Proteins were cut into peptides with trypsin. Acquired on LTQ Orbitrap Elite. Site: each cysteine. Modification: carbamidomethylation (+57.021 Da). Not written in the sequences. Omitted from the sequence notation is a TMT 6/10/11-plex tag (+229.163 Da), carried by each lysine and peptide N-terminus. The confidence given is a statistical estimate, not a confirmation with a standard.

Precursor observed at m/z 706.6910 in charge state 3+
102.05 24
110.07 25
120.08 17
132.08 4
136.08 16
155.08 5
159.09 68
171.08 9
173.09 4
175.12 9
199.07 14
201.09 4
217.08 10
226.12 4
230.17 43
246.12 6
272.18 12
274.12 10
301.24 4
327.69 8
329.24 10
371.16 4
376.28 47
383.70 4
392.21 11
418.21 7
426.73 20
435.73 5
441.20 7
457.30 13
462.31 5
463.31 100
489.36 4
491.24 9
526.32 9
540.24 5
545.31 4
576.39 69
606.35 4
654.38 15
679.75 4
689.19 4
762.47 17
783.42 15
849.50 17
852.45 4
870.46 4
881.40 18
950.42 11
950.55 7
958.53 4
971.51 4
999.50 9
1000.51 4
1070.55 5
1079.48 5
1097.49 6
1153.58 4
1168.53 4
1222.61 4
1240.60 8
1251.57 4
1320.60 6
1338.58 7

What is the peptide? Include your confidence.
VQS(ph)QESEATSWLSK
Chance of being right: 99%
Other contenders: none

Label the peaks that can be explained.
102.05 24 Imm-E
110.07 25 ?
120.08 17 ?
132.08 4 ?
136.08 16 ?
155.08 5 internal AT-H2O
159.09 68 Imm-W
171.08 9 ?
173.09 4 internal AT
175.12 9 ?
199.07 14 internal ES-H2O
201.09 4 internal EA
217.08 10 internal ES
226.12 4 ?
230.17 43 intact tag
246.12 6 internal SW-CO
272.18 12 ?
274.12 10 internal SW
301.24 4 a1
327.69 8 ?
329.24 10 b1
371.16 4 ?
376.28 47 y1
383.70 4 ?
392.21 11 ?
418.21 7 ?
426.73 20 ?
435.73 5 ?
441.20 7 ?
457.30 13 b2
462.31 5 ?
463.31 100 y2
489.36 4 ?
491.24 9 ?
526.32 9 b3-H3PO4
540.24 5 ?
545.31 4 ?
576.39 69 y3
606.35 4 ?
654.38 15 b4-H3PO4
679.75 4 ?
689.19 4 ?
762.47 17 y4
783.42 15 b5-H3PO4
849.50 17 y5
852.45 4 ?
870.46 4 ?
881.40 18 b5
950.42 11 b6-H2O
950.55 7 y6
958.53 4 ?
971.51 4 ?
999.50 9 b7-H3PO4
1000.51 4 ?
1070.55 5 ?
1079.48 5 ?
1097.49 6 ?
1153.58 4 ?
1168.53 4 ?
1222.61 4 ?
1240.60 8 ?
1251.57 4 ?
1320.60 6 ?
1338.58 7 b10-H2O

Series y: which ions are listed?
y1, y2, y3, y4, y5 and y6.

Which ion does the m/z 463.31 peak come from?
Ion y2 is the peak at m/z 463.31: the last 2 residues (SK), charge 1+.